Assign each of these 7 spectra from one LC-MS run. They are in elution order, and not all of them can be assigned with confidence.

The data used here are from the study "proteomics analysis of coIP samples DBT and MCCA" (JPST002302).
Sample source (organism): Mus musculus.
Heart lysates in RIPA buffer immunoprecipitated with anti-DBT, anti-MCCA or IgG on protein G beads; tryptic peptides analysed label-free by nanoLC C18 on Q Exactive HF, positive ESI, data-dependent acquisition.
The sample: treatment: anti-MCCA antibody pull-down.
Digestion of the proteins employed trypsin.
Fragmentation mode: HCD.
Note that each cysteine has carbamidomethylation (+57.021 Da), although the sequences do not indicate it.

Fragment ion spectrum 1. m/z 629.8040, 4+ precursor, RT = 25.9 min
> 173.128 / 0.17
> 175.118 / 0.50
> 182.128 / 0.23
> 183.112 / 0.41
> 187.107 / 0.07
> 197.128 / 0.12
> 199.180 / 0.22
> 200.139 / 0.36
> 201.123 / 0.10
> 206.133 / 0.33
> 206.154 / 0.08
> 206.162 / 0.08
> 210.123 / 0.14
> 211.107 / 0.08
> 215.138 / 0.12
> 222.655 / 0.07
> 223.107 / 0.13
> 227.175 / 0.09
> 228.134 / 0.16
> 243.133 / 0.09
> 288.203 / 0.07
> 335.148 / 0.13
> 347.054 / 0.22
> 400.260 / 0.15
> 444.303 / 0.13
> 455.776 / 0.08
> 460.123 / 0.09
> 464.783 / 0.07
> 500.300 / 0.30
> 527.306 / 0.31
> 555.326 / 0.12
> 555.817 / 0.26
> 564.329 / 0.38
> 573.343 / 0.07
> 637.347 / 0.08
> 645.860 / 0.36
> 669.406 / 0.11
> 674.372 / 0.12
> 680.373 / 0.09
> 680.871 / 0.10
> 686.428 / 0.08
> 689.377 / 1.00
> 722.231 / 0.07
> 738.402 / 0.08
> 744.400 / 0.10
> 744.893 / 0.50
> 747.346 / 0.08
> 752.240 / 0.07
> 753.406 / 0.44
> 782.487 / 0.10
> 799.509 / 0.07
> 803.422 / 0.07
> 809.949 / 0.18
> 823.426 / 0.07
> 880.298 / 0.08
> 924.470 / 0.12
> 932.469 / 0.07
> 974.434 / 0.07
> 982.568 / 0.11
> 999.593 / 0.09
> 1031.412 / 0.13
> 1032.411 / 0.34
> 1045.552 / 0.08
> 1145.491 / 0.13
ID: ELDEYFTQANDQMEIIDGLIR at M+3, 85% / anything else, 15%
Modified residues: none | Formula: C109H169N27O39S | Neutral mass: 2515.187 Da (M+3 peak)
Fragment assignments:
y(1): 175.12
y(2): 288.20
y(5): 573.34
y(6): 686.43
y(7): 799.51
y(7)^2+: 400.26
y(8)^2+: 464.78
y(16)^2+: 932.47
b(2): 243.13
y(5)-H2O: 555.33
y(6)-NH3: 669.41
y(7)-NH3: 782.49
y(8)-H2O^2+: 455.78
a(2): 215.14

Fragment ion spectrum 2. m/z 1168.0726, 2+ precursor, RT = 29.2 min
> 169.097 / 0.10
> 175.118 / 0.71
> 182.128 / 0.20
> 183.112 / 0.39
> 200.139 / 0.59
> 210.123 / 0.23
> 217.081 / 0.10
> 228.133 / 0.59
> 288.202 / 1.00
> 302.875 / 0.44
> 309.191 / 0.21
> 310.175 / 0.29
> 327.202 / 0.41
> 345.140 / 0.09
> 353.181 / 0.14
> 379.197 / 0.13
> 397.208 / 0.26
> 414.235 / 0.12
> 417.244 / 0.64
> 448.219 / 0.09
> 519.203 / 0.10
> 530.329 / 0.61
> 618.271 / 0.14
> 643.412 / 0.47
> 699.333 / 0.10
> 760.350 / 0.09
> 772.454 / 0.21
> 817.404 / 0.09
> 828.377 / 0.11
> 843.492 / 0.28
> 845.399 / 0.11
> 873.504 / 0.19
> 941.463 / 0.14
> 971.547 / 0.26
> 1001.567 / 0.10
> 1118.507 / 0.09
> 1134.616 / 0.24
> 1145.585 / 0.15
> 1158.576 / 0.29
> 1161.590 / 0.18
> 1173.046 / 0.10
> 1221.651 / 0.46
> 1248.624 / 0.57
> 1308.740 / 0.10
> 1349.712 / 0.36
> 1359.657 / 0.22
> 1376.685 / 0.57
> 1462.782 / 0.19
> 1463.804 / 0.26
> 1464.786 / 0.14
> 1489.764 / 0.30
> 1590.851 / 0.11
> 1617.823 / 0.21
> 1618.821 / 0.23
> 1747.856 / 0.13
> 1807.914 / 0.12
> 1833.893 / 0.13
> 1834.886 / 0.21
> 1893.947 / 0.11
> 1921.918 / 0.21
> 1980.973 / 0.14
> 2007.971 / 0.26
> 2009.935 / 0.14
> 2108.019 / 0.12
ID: QVVSSSEQ[Deamidated]LQSCQTEIIELR, 90% / QVVSSSEQLQSCQTEIIELR at M+1, 5%
Modified residues: deamidation on Q8 | Formula: C96H163N27O38S | Precursor error: -2.9 ppm | Neutral mass: 2334.131 Da
Fragment assignments (best match):
y(1): 175.12
y(2): 288.20
y(3): 417.24
y(4): 530.33
y(5): 643.41
y(6): 772.45
y(7): 873.50
y(8): 1001.57
y(9): 1161.59
y(10): 1248.62
y(11): 1376.69
y(12): 1489.76
y(13): 1618.82
y(14): 1747.86
y(15): 1834.89
y(16): 1921.92
y(18): 2108.02
b(2): 228.13
b(3): 327.20
b(4): 414.24
y(11)-NH3: 1359.66
b(2)-H2O: 210.12
b(3)-H2O: 309.19
b(3)-NH3: 310.18
b(4)-NH3: 397.21
b(7)-H2O: 699.33
b(8)-H2O: 828.38
b(9)-H2O: 941.46
a(2): 200.14
internal-SE: 217.08

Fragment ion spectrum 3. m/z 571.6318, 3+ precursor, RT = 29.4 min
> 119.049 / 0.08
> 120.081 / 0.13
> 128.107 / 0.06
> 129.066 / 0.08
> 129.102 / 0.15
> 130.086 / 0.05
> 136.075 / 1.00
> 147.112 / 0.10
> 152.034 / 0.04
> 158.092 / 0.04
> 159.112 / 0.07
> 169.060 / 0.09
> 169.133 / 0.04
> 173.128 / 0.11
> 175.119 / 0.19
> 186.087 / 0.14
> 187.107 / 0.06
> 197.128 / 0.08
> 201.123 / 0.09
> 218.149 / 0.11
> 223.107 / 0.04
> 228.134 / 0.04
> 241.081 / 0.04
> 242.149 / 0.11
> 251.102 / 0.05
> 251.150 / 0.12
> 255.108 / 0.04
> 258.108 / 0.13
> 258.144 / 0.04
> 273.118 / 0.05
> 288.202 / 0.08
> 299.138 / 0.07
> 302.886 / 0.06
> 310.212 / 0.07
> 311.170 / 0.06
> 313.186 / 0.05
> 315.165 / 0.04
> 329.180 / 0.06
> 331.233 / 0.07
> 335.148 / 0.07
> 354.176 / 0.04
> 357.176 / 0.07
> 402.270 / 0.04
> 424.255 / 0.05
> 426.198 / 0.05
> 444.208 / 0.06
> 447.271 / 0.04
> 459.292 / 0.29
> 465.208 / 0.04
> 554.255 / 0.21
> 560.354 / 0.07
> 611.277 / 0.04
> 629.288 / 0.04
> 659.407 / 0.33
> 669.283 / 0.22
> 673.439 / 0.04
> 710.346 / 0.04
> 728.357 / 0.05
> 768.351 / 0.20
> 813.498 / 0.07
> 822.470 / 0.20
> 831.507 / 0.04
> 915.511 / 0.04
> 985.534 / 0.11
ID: GQSVQQ[Deamidated]VYYSIGALAK, 55% / GQSVQ[Deamidated]QVYYSIGALAK, 40%
Neutral mass: 1711.874 Da
Fragment assignments (best match):
y(1): 147.11
y(2): 218.15
y(3): 331.23
y(4): 402.27
y(5): 459.29
y(7): 659.41
y(8): 822.47
y(9): 985.53
b(2): 186.09
b(3): 273.12
b(6): 629.29
b(7): 728.36
y(1)-H2O: 129.10
y(1)-NH3: 130.09
y(2)-NH3: 201.12
b(2)-NH3: 169.06
b(3)-H2O: 255.11
b(4)-H2O: 354.18
b(6)-H2O: 611.28
b(7)-H2O: 710.35
a(2): 158.09
internal-GA: 129.07
internal-SV-CO: 159.11
internal-SV: 187.11
internal-YS-CO: 223.11
internal-VQ: 228.13
internal-IGA: 242.15
internal-YS: 251.10
internal-QQ[Deamidated]: 258.11
internal-SIG: 258.14
internal-GALA: 313.19
internal-QSV: 315.17
internal-SIGA: 329.18
internal-VQQ[Deamidated]: 357.18
internal-VYY: 426.20
internal-SVQQ[Deamidated]: 444.21
Y immonium: 136.08

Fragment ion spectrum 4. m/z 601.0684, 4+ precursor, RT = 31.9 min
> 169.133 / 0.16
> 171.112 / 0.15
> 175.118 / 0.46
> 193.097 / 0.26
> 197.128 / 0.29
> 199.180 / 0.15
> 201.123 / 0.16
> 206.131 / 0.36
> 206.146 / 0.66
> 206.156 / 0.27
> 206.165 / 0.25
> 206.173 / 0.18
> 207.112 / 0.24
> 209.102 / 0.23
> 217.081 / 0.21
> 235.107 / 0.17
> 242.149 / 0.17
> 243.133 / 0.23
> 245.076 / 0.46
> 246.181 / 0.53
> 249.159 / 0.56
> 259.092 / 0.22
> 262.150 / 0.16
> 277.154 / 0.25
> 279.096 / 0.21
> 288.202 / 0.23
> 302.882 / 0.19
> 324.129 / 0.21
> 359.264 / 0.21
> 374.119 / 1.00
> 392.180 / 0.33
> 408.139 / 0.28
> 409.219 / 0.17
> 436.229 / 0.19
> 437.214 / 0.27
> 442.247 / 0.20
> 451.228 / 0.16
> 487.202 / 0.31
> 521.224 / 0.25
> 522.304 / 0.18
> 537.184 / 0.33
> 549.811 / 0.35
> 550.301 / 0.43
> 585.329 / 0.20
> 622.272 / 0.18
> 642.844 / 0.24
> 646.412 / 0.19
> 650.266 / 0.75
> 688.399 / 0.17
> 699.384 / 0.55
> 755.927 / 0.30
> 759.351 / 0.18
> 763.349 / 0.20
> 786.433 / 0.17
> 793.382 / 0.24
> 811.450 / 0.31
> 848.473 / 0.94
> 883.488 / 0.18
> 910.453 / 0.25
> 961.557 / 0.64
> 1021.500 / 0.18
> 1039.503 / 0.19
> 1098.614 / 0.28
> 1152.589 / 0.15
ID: LYDEEIQILN[Deamidated]AHISDTSVIVK, 98%
Modified residues: deamidation on N10 | Formula: C107H173N25O37 | Precursor error: +0.9 ppm | Neutral mass: 2400.244 Da
Fragment assignments:
y(2): 246.18
y(3): 359.26
y(6): 646.41
y(8): 848.47
y(9): 961.56
y(10): 1098.61
y(10)^2+: 549.81
y(11)^2+: 585.33
y(12)^2+: 642.84
y(13)^2+: 699.38
y(14)^2+: 755.93
b(2): 277.15
b(3): 392.18
b(4): 521.22
b(5): 650.27
b(6): 763.35
y(15)-NH3^2+: 811.45
a(2): 249.16
a(5): 622.27
internal-N[Deamidated]AH: 324.13
internal-DEE: 374.12
internal-YDE: 408.14
internal-AHIS: 409.22
internal-LN[Deamidated]AH: 437.21
internal-DEEI: 487.20
internal-YDEE: 537.18

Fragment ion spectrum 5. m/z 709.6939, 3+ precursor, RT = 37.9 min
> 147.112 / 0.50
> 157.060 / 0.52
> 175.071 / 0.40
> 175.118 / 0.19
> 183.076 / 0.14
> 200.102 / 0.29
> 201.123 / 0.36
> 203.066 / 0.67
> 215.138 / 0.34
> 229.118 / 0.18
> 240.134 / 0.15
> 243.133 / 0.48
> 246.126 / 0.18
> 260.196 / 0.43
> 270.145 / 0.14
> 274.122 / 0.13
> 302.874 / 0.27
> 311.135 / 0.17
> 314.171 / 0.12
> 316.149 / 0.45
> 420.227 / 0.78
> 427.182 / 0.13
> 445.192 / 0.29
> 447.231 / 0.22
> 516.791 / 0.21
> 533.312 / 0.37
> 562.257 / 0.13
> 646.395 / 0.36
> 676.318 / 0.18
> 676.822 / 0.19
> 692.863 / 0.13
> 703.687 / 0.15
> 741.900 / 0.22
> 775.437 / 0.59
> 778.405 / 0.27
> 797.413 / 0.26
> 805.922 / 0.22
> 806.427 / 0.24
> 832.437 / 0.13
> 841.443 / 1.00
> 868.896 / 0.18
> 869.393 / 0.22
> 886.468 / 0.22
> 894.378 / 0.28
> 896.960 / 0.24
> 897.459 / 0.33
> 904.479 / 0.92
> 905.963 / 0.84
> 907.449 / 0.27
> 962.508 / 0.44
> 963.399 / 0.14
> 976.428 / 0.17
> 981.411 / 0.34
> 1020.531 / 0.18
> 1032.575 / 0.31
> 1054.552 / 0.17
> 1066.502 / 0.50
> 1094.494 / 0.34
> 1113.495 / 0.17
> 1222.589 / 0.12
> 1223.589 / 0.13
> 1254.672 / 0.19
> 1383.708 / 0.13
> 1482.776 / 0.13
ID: SDLEAHVES[Formyl]LKEDLLCLK, 60% / SDLEAHVESLK[Formyl]EDLLCLK, 20% / anything else, 20%
Neutral mass: 2126.060 Da
Fragment assignments (best match):
y(1): 147.11
y(2): 260.20
y(3): 420.23
y(4): 533.31
y(5): 646.40
y(13)^2+: 806.43
b(2): 203.07
b(3): 316.15
b(4): 445.19
y(13)-H2O^2+: 797.41
y(15)-H2O^2+: 897.46
b(4)-H2O: 427.18
a(2): 175.07
precursor-H2O^3+: 703.69
internal-LEA: 314.17

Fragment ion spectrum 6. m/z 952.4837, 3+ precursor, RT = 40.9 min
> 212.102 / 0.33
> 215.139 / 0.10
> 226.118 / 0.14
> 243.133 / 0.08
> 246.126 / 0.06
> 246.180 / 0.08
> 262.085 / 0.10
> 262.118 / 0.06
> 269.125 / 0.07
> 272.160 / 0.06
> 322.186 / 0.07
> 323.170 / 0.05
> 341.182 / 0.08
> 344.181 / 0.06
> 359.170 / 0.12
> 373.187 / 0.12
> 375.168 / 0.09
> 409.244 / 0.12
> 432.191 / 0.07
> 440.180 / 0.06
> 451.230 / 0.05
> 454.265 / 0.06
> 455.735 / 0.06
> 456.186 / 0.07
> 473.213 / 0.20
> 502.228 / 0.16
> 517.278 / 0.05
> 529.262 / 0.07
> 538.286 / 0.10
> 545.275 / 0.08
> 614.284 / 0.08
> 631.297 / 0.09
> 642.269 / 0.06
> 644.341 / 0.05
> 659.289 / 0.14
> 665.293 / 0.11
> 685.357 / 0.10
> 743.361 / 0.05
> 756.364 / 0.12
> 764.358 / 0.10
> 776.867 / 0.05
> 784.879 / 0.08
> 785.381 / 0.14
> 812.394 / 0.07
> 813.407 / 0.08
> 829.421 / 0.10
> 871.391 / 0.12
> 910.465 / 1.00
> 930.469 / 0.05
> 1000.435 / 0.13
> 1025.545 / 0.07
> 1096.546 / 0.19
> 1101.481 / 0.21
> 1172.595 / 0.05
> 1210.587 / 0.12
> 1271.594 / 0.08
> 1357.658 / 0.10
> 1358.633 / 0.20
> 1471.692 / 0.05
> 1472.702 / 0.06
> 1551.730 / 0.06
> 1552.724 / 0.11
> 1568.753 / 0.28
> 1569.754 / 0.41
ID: GITCVINATIEIPNFNWPQFEYVK at M+2, 98%
Modified residues: only the fixed ones | Formula: C133H197N31O37S | Neutral mass: 2854.429 Da (M+2 peak)
Fragment assignments:
y(2): 246.18
y(3): 409.24
y(4): 538.29
y(5): 685.36
y(6): 813.41
y(7): 910.47
y(7)^2+: 455.74
y(8): 1096.55
y(9): 1210.59
y(10): 1357.66
y(11): 1471.69
y(12): 1568.75
y(12)^2+: 784.88
b(3): 272.16
b(4): 432.19
b(6): 644.34
b(8): 829.42
b(9): 930.47
b(11): 1172.60
y(12)-NH3: 1551.73
b(8)-NH3: 812.39
b(10)-H2O: 1025.55
internal-TIE: 344.18
internal-PNF: 359.17
internal-CVI: 373.19
internal-ITC: 375.17
internal-FEY: 440.18
internal-PNFN: 473.21
internal-PQFE: 502.23
internal-PNFNW: 659.29
internal-PQFEY: 665.29
internal-PQFEYV: 764.36
y(12)^2+ 13C: 785.38
y(11) 13C: 1472.70
y(12)-NH3 13C: 1552.72
y(12) 13C: 1569.75

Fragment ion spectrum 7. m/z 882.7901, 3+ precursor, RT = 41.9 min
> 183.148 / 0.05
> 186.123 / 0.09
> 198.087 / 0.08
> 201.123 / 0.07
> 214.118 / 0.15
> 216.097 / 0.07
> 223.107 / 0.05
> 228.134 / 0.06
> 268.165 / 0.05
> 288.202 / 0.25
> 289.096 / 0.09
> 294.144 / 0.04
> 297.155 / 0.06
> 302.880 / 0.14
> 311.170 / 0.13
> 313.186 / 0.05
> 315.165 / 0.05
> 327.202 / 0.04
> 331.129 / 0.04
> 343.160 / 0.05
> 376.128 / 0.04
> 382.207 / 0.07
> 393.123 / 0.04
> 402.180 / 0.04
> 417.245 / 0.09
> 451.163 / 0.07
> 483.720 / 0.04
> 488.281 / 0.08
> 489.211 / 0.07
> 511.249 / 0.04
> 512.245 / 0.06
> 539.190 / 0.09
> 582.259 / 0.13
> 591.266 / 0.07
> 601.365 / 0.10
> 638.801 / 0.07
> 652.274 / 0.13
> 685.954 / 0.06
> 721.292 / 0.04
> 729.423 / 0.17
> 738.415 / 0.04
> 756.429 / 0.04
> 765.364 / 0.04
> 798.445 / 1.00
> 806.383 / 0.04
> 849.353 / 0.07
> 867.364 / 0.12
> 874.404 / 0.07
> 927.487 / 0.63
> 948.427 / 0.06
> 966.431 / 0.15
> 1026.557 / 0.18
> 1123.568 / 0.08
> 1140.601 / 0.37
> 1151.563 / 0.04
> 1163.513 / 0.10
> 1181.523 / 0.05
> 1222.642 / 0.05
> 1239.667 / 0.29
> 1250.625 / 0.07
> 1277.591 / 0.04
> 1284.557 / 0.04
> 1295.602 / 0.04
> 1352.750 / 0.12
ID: YSCQLNQVQSLIVSVES[Dehydrated]QLAEIR, 40% / anything else, 60%
Neutral mass: 2645.348 Da
Fragment assignments:
y(2): 288.20
y(3): 417.25
y(4): 488.28
y(5): 601.37
y(6): 729.42
y(7): 798.45
y(8): 927.49
y(9): 1026.56
b(4): 539.19
b(5): 652.27
b(3)-H2O: 393.12
a(2): 223.11
internal-S[Dehydrated]Q: 198.09
internal-SL: 201.12
internal-QS: 216.10
internal-LN: 228.13
internal-CQ: 289.10
internal-VQS-H2O: 297.16
internal-S[Dehydrated]QL: 311.17
internal-QLA: 313.19
internal-VQS: 315.17
internal-SCQ: 376.13
internal-S[Dehydrated]QLA: 382.21
internal-CQL: 402.18
internal-SCQL: 489.21